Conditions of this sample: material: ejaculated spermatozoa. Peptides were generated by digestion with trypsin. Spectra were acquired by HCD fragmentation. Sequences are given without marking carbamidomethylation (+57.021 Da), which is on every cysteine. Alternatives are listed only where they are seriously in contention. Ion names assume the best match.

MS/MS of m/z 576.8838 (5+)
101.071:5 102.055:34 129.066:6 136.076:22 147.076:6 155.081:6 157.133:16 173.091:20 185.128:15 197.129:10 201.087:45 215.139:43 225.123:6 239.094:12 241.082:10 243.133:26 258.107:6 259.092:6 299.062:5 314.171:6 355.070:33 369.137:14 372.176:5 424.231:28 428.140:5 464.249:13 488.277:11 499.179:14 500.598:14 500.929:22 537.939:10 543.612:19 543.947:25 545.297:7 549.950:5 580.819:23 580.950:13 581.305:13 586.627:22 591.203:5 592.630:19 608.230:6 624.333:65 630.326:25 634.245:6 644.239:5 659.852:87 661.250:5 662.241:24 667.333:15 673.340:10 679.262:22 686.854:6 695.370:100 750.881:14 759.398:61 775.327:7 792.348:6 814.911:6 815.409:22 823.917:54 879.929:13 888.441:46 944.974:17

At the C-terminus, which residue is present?
Arginine (R).

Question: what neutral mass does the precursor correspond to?
2879.383 Da, calculated as (m/z − 1.00728) × 5.

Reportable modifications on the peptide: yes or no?
No, none to report.

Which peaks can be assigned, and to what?
101.071 [Imm-Q], 102.055 [Imm-E], 129.066 [int GA], 136.076 [Imm-Y], 157.133 [int AL-CO], 173.091 [int AE-CO], 185.128 [int AL], 201.087 [int AE], 215.139 [int EL-CO], 225.123 [int EL-H2O], 241.082 [int EE-H2O], 243.133 [int EL], 258.107 [int EQ], 259.092 [int EE], 314.171 [int LAE], 372.176 [int ELE], 424.231 [y7 2+], 488.277 [y8 2+], 545.297 [y9 2+], 580.819 [y10 2+], 591.203 [b6-NH3], 592.630 [y16 3+], 608.230 [b6], 624.333 [y11 2+], 630.326 [y17 3+], 659.852 [y12 2+], 661.250 [b7-H2O], 662.241 [b7-NH3], 673.340 [y18 3+], 679.262 [b7], 686.854 [y13-NH3 2+], 695.370 [y13 2+], 750.881 [y14-NH3 2+], 759.398 [y14 2+], 775.327 [b8-NH3], 792.348 [b8], 814.911 [y15-H2O 2+], 815.409 [y15-NH3 2+], 823.917 [y15 2+], 879.929 [y16-NH3 2+], 888.441 [y16 2+], 944.974 [y17 2+]

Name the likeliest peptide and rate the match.
YSNDGAALAELEEQAASANKPNFRGTR
Estimated probability: 99%